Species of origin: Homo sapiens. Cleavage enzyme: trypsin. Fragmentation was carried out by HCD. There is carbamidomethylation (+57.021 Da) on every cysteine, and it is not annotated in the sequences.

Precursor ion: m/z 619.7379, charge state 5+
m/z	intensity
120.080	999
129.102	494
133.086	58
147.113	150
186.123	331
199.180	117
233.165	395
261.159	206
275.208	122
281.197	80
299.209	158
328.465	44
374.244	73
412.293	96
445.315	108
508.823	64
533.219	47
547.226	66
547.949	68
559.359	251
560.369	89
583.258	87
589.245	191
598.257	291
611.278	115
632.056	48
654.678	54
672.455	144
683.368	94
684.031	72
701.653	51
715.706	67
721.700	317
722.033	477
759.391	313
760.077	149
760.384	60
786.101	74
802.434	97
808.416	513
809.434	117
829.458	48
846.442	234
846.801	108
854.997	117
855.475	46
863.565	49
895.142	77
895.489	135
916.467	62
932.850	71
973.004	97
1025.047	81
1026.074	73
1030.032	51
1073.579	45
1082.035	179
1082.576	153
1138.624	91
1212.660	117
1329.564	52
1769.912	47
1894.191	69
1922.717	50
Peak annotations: y1 +K (147.113), y2 +K (275.208), y4 +GL (445.315), y17^3 (683.368), y18^2 +D (1082.035), y18^3 (721.700), y19^3 +I (759.391), y20^3 +F (808.416), y22^3 +FI (895.142), b2 +GK (186.123), b3 +I (299.209), b4 +L (412.293), b5 +F (559.359), b6 +I (672.455), y1-H2O (129.102), b3-H2O (281.197), int(LF-CO) (233.165), int(LF) (261.159), int(ILF) (374.244), imm F (120.080), y18^3+i (722.033)
Putative peptide: GKILFIFIDSDHTDNQRILEFFGLKK 90%
PTMs: none; Monoisotopic mass: 3093.6651 Da; Error: -3.9 ppm; Protein match: Protein disulfide-isomerase (P4HB, P07237); Protein positions: 284-309; Organism: Homo sapiens; Precursor neutral mass: 3093.653 Da; Residues whose order the peaks leave open: G1-K2, S10-F22, G23-L24